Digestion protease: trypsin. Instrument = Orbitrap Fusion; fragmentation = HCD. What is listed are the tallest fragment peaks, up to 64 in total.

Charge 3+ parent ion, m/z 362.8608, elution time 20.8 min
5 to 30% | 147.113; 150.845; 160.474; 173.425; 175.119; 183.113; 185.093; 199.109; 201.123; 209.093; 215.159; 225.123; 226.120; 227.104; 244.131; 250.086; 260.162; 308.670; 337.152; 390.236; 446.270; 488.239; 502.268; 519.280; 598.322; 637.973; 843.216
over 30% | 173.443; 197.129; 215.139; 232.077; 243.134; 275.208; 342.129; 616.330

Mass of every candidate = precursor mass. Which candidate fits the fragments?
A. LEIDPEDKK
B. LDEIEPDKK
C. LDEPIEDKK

It's A: LEIDPEDKK. b and y ions that find a matching peak: 7 for A, 5 for B and 4 for C.

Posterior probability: 99%
Fragment ions: 147.113 (y1), 199.109 (internal PE-CO), 209.093 (internal PE-H2O), 215.139 (a2), 225.123 (b2-H2O), 227.104 (internal PE), 243.134 (b2), 244.131 (internal DK), 275.208 (y2), 308.670 (y5++), 342.129 (internal DPE), 390.236 (y3), 519.280 (y4), 598.322 (y5-H2O), 616.330 (y5)